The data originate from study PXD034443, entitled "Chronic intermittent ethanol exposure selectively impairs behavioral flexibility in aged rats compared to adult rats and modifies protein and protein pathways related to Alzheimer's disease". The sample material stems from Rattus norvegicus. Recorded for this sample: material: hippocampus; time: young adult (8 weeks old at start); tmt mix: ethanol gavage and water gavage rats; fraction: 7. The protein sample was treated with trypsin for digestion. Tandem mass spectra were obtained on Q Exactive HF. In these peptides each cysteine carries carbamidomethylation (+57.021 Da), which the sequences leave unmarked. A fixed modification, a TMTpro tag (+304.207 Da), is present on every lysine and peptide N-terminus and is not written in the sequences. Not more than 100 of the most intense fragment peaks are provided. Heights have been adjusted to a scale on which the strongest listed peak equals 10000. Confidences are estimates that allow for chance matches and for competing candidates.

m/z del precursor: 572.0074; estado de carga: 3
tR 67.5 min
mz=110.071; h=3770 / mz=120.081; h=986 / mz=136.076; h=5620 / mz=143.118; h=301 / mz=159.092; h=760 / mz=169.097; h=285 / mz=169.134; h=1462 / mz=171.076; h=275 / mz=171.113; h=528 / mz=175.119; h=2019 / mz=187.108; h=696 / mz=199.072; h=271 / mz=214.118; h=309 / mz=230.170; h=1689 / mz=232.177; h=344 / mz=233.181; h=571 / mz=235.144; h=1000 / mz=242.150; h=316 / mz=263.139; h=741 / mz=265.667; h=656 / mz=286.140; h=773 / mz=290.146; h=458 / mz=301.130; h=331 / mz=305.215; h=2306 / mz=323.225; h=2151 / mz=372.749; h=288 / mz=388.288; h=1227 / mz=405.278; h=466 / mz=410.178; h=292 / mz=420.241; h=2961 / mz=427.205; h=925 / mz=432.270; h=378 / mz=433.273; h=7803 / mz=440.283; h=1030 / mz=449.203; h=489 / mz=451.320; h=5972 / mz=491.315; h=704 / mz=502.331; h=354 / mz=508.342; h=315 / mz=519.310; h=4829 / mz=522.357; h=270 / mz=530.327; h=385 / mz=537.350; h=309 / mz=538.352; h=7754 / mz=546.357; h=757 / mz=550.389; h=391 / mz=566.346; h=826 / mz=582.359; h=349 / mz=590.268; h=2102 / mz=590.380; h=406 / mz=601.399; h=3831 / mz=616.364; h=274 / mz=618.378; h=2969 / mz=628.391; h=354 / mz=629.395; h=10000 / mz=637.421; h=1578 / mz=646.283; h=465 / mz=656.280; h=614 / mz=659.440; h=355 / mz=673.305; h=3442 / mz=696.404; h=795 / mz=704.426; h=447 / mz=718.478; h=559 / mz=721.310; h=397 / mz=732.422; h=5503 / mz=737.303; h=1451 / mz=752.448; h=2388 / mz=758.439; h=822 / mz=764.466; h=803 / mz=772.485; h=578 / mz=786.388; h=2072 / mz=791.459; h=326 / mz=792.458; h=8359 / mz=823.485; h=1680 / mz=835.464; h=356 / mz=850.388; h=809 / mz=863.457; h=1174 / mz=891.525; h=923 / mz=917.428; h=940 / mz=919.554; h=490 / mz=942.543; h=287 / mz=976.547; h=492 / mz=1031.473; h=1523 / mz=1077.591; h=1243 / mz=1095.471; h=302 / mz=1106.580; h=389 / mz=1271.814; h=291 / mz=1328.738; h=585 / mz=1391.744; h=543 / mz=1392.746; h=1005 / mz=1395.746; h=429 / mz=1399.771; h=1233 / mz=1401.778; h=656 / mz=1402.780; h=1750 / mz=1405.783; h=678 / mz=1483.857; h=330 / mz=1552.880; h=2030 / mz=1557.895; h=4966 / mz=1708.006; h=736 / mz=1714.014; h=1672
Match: QPVYVADVSK, 0.99
Elemental formula: C66[13C]14H130N14[15N]4O22
Monoisotopic mass: 1712.9958 Da
Precursor mass error: +2.7 ppm
Matched intensity: 44%
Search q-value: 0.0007
Taxon: Rattus norvegicus
Stretches of unproven order: none
Fragment assignments:
Imm-Y 136.08
int. VAD 286.14
tag ion 305.22
a1 405.28
b1 433.27
int. YVAD 449.20
y1 451.32
a2 502.33
b2 530.33
y2 538.35
a3 601.40
b3 629.40
y3 637.42
y4 752.45
a4 764.47
b4 792.46
y5 823.49
b5 891.53
b7 1077.59
precursor 1714.01